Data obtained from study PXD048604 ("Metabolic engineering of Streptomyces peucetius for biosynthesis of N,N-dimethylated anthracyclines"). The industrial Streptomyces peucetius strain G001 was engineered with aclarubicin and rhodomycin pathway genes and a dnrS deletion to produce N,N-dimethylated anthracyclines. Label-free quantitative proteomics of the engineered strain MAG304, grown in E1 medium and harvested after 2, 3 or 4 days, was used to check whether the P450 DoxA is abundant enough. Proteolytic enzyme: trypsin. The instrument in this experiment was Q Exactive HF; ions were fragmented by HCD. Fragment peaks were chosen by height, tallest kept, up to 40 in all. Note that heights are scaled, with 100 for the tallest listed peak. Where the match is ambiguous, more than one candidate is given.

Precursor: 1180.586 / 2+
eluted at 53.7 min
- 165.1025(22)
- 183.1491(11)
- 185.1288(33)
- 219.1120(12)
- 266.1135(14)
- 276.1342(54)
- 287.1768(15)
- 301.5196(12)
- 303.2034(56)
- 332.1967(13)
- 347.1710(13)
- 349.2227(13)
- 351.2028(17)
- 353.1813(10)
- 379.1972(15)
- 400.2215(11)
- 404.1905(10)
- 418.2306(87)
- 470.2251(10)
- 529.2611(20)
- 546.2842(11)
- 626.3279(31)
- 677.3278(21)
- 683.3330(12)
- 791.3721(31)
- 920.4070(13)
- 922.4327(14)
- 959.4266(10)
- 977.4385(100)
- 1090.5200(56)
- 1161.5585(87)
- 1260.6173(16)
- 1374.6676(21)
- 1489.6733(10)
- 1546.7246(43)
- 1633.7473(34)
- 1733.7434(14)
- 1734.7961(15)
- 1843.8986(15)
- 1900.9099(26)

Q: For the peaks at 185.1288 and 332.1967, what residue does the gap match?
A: The gap is 147.0679, which matches phenylalanine (F), residue mass 147.0684.

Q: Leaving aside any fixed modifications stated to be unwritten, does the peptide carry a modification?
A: Yes. What should be reported: deamidation on N20.

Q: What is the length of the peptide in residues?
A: Number of residues: 23.

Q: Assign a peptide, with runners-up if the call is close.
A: IAFQGPLSGDNVALGENMQN(deam)GVK
Conf.: 99%

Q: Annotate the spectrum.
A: y3 at 303.2034, y4 at 418.2306, y5 at 546.2842, y6 at 677.3278, y7 at 791.3721, y8 at 920.4070, y9 at 977.4385, y10 at 1090.5200, y11 at 1161.5585, y12 at 1260.6173, y13 at 1374.6676, y15 at 1546.7246, y16 at 1633.7473, y18 at 1843.8986, y19 at 1900.9099, b2 at 185.1288, b3 at 332.1967, y4-H2O at 400.2215, y5-NH3 at 529.2611, y9-H2O at 959.4266, AF internal at 219.1120, FQ internal at 276.1342, AFQ internal at 347.1710, AFQG internal at 404.1905, PLSGD internal at 470.2251